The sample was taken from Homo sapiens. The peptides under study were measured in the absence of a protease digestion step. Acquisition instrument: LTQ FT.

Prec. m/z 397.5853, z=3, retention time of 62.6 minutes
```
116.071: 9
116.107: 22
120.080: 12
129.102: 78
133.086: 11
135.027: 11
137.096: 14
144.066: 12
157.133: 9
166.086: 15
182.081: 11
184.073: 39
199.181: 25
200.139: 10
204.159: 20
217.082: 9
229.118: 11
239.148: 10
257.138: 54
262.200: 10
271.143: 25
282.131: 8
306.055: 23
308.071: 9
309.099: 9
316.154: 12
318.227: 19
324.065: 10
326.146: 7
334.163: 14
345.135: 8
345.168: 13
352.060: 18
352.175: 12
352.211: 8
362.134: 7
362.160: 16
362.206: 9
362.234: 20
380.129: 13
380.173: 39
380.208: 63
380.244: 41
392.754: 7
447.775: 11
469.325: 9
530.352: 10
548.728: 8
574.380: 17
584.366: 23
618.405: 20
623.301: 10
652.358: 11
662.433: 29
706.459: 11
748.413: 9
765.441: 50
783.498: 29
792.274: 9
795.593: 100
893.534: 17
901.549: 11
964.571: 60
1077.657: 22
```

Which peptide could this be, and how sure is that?
ILAKIRWKY 99%

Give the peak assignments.
182.08: y1
199.18: a2
652.36: y4
748.41: y5-NH3
765.44: y5
893.53: y6
964.57: y7
1077.66: y8

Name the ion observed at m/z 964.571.
The signal at m/z 964.571 is annotated y7: the last 7 residues (AKIRWKY), charge 1+.

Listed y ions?
y1, y4, y5, y6, y7 and y8.

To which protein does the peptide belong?
SWI/SNF-related matrix-associated actin-dependent regulator of chromatin subfamily A member 2 (SMARCA2, P51531), residues 839 to 847; the same sequence is also encoded elsewhere (other genes: 1).

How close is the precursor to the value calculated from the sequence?
We calculate m/z 397.5851, so the error is +0.4 ppm.